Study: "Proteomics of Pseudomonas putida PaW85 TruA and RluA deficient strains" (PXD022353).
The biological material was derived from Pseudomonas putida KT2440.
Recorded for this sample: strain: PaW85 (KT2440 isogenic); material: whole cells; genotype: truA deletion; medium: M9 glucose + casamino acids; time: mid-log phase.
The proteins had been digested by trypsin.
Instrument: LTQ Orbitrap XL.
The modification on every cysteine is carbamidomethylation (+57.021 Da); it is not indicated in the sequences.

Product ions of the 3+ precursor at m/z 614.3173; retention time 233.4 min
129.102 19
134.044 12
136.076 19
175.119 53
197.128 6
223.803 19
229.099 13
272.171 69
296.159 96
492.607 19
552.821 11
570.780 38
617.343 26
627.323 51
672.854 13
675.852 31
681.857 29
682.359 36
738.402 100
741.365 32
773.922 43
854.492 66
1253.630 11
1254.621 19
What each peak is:
y1+ +D: 134.044
b9++: 570.780
b10+ +L: 1253.630
b10++: 627.323
b11++ +P: 675.852
b12++ +M: 741.365
Peptide call: FIDWLRGDHLPMILD
How sure: very likely, 90%
Elemental formula: C86H129N21O22S | Monoisotopic mass: 1839.9342 Da | Backbone bonds with an ion: 5 of 14 | Species: Pseudomonas putida | Neutral mass: 1839.930 Da | Order not fixed by the main ion series: F1-H9